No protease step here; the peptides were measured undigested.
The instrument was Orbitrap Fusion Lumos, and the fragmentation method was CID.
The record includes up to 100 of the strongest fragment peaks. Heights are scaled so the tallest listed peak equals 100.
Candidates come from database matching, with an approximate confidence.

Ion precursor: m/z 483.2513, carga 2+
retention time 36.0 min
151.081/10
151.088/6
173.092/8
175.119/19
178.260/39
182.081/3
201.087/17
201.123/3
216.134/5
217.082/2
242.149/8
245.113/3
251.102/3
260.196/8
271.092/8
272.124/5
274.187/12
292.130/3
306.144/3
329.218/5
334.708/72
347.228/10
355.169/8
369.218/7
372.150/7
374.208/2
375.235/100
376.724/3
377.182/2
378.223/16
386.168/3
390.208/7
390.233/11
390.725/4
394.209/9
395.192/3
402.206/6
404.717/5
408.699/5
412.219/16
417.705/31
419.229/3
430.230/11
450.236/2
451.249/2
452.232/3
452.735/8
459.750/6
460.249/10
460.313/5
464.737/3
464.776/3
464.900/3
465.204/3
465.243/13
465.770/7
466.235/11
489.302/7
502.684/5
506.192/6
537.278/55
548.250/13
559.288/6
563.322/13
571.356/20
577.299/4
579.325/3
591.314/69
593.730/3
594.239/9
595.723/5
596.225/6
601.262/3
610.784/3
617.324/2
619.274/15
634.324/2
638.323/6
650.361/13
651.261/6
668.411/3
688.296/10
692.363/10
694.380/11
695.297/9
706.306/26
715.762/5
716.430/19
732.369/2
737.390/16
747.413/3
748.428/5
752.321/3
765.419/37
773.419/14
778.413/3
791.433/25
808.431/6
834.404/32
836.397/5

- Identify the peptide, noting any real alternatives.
  AEASM(ox)ISKL (secure, 99%)

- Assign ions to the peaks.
  260.20 -> y2 +KL | 347.23 -> y3 +S | 460.31 -> y4 +I | 694.38 -> y6 +SM(ox) | 765.42 -> y7 +A | 201.09 -> b2 +AE | 272.12 -> b3 +A | 506.19 -> b5 +SM(ox) | 619.27 -> b6 +I | 706.31 -> b7 +S | 834.40 -> b8 +K | 417.71 -> b8 2+ | 329.22 -> y3-H2O | 747.41 -> y7-H2O | 374.21 -> y7-H2O 2+ | 601.26 -> b6-H2O | 688.30 -> b7-H2O | 408.70 -> b8-H2O 2+ | 173.09 -> a2